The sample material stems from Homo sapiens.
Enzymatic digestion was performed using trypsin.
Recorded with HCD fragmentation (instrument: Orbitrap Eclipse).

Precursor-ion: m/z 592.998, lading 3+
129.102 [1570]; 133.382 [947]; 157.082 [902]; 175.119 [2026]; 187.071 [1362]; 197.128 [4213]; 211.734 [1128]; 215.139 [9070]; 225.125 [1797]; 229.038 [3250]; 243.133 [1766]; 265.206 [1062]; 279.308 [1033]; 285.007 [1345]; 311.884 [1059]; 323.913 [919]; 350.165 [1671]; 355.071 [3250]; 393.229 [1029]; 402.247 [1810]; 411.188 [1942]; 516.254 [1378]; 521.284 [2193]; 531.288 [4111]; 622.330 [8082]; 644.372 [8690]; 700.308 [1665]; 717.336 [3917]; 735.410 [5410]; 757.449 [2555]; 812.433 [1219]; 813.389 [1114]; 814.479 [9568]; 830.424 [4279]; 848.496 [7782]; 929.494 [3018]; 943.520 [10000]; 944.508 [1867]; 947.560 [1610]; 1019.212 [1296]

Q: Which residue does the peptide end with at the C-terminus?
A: Arginine [R].

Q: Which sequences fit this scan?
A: KC[Carbamidomethyl]VQSNIVLLTQAFR - confident, 99%

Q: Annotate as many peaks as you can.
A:
ion	m/z
y5	622.330
y7	848.496
y6	735.410
b7	830.424
b6	717.336
b8	929.494
y4	521.284
y1	175.119
b6-H2O^2+	350.165
b6-NH3	700.308
y8	947.560
b4	516.254
b7-NH3	813.389
y3	393.229

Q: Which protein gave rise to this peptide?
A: Glutaminase kidney isoform, mitochondrial (GLS, O94925), residues 202 to 216.

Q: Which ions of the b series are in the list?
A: b4, b6, b7 and b8.